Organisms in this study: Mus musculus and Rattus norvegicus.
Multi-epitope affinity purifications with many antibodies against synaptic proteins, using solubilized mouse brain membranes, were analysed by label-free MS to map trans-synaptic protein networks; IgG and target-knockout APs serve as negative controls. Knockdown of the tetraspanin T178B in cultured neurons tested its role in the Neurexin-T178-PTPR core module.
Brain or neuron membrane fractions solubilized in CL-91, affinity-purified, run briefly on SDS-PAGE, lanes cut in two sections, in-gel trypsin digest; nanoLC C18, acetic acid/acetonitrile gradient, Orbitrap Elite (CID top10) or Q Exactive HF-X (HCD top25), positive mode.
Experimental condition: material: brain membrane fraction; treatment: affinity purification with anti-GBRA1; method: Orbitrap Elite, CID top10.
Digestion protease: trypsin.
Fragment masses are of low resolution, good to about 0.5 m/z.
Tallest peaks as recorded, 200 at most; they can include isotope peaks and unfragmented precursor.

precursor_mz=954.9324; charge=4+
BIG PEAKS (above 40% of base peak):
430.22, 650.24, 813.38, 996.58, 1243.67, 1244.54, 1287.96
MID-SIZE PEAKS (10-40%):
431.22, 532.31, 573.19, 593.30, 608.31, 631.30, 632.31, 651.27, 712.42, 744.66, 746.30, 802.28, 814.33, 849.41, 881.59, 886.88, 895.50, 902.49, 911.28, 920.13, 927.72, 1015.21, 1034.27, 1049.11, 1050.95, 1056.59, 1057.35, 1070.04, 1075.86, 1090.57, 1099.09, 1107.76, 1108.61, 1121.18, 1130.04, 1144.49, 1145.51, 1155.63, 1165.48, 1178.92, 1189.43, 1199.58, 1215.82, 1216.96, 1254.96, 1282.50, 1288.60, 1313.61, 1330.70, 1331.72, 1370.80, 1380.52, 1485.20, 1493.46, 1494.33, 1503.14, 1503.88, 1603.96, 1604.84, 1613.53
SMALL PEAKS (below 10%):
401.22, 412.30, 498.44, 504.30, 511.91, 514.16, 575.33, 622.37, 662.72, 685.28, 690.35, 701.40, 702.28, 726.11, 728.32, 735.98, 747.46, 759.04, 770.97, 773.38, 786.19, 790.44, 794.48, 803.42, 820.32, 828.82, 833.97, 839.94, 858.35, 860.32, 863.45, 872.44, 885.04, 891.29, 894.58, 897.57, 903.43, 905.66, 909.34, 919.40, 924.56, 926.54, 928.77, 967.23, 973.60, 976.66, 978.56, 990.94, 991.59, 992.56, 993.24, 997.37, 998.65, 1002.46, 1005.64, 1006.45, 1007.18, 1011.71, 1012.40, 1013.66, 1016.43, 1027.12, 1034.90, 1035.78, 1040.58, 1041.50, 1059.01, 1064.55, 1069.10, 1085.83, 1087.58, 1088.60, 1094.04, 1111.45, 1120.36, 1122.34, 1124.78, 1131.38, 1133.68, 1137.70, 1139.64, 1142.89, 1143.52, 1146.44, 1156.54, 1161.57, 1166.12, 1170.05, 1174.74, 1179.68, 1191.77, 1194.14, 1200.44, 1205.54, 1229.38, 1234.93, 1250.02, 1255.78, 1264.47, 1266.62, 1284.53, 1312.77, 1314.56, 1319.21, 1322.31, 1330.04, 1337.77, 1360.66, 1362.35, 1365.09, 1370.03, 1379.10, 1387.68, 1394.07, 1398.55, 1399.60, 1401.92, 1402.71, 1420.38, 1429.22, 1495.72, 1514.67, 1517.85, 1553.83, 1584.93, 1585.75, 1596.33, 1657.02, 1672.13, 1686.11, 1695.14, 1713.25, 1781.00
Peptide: FVEGVVDPEDGVSGTDFDYSVSNFVDNLYGYPEGK
Confidence in the match: near certain
Modifications: none
Theoretical neutral mass: 3815.7003 Da
Matched intensity: 38%
Backbone bonds with an ion: 21 of 34
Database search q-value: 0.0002
Observed mass: 3815.700 Da
Stretches of unproven order: F1-V5, P8-D10, S20-F24, P32-K35
Annotated peaks: 430.22 = y4+, 593.30 = y5+, 650.24 = y6+, 813.38 = y7+, 926.54 = y8+, 1040.58 = y9+, 1155.63 = y10+, 976.66 = y17++, 1034.27 = y18++, 1107.76 = y19++, 1165.48 = y20++, 1215.82 = y21++, 1244.54 = y22++, 1287.96 = y23++, 532.31 = b5+, 631.30 = b6+, 746.30 = b7+, 1087.58 = b10+, 1144.49 = b11+, 1243.67 = b12+, 1330.70 = b13+, 1387.68 = b14+, 1015.21 = b19++, 1282.50 = b24++, 1503.14 = b28++, 728.32 = b7-H2O+, 1199.58 = b23-H2O++, 431.22 = y4+ M+1, 651.27 = y6+ M+1, 747.46 = b7+ M+1, 814.33 = y7+ M+1, 1088.60 = b10+ M+1, 1145.51 = b11+ M+1, 1156.54 = y10+ M+1